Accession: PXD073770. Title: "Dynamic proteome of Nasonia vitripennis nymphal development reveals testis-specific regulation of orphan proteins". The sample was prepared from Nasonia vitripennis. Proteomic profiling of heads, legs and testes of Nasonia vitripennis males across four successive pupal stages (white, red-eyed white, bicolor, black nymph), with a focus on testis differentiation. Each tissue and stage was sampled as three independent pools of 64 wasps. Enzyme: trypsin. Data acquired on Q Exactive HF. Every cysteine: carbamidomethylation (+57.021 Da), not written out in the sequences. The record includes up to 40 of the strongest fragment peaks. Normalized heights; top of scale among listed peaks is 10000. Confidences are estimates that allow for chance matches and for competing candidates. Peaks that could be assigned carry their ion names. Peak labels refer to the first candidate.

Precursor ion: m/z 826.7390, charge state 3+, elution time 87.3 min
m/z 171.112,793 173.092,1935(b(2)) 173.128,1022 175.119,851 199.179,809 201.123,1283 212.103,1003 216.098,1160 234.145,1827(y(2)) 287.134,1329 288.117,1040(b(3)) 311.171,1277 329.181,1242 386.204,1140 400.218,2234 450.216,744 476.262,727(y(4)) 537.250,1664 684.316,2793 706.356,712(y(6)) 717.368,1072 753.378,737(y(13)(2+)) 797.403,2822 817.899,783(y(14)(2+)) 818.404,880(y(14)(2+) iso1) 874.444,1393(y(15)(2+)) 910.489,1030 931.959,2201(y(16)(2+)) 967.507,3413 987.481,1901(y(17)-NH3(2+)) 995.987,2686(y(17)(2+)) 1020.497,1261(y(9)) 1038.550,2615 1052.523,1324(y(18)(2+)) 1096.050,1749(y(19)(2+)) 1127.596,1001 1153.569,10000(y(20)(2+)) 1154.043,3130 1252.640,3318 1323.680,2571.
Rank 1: TADSLQDLESRLEGWATEIESK
Reliability: confident
Could also be: none in contention
Formula: C105H168N28O41
Precursor mass error: +1.2 ppm
Cleavages seen: 12 of 21
Observed mass: 2477.195 Da
Order not fixed by the main ion series: T1-A2, S10-E13, G14-A16, T17-E18, I19-E20, S21-K22
Probable co-eluting peptide: ISQAVDAGIIFSTDSK, 2+, precursor 826.43. Ions: 201.123 b(2), 329.181 b(3), 400.218 b(4), 450.216 y(4), 537.250 y(5), 684.316 y(6), 797.403 y(7), 910.489 y(8), 967.507 y(9), 1038.550 y(10), 1252.640 y(12), 1323.680 y(13)